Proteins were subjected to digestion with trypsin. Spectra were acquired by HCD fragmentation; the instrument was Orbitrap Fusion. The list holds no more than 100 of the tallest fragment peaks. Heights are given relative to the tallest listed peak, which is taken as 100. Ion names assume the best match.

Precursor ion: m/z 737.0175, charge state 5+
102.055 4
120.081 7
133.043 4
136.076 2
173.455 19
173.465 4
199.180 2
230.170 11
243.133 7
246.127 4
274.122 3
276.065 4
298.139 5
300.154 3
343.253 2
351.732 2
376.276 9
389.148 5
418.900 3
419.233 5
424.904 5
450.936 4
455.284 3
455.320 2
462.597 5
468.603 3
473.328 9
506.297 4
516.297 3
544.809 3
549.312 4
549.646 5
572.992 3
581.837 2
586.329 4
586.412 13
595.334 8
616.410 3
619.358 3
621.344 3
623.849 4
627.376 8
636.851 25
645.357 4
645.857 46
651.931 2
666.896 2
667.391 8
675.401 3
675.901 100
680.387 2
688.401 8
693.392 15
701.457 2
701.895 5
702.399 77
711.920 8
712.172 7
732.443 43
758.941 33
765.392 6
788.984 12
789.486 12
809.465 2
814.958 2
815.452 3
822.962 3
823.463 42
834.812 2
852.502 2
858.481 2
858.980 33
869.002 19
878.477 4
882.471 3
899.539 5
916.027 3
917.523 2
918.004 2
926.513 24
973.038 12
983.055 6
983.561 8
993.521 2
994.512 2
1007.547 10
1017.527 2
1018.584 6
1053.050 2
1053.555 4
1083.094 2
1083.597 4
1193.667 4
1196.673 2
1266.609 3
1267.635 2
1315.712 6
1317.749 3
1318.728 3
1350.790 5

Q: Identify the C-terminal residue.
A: Leucine or isoleucine [L/I].

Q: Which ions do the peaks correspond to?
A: 586.412 -> y3 +K[TMT6plex]PL, 899.539 -> y6 +PTD, 627.376 -> y9 2+ +PTR, 1350.790 -> y10 +P, 675.901 -> y10 2+, 450.936 -> y10 3+, 732.443 -> y11 2+ +L, 788.984 -> y12 2+ +I, 869.002 -> y13 2+ +C[Carbamidomethyl], 926.513 -> y14 2+ +D, 983.055 -> y15 2+ +L, 1018.584 -> y16 2+ +A, 1083.094 -> y17 2+ +E, 351.732 -> b2 2+ +[TMT6plex]-K[TMT6plex]D, 516.297 -> b6 2+, 544.809 -> b7 2+ +G, 595.334 -> b8 2+ +T, 645.857 -> b9 2+ +T, 702.399 -> b10 2+ +L, 758.941 -> b11 2+ +L, 823.463 -> b12 2+ +E, 858.980 -> b13 2+ +A, 973.038 -> b15 2+ +LD, 1053.050 -> b16 2+ +C[Carbamidomethyl], 666.896 -> y10-H2O 2+, 667.391 -> y10-NH3 2+, 918.004 -> y14-NH3 2+, 586.329 -> b8-H2O 2+, 636.851 -> b9-H2O 2+, 693.392 -> b10-H2O 2+, 243.133 -> int(LE), 246.127 -> int(C[Carbamidomethyl]I-CO), 274.122 -> int(C[Carbamidomethyl]I), 276.065 -> int(DC[Carbamidomethyl]), 300.154 -> int(ALD), 389.148 -> int(LDC[Carbamidomethyl]), 455.320 -> int(K[TMT6plex]P), 549.312 -> int(PPTRP), 102.055 -> imm E, 133.043 -> imm C(cam), 230.170 -> whole tag, 789.486 -> y12 2+ iso1, 983.561 -> y15 2+ iso1, 1053.555 -> b16 2+ iso1, 1083.597 -> y17 2+ iso1

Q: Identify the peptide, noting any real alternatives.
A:
1) [TMT6plex]-K[TMT6plex]DGNASGTTLLEALDC[Carbamidomethyl]ILPPTRPTDK[TMT6plex]PL (prob. 99%)

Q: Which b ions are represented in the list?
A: b2, b6, b7, b8, b9, b10, b11, b12, b13, b15 and b16.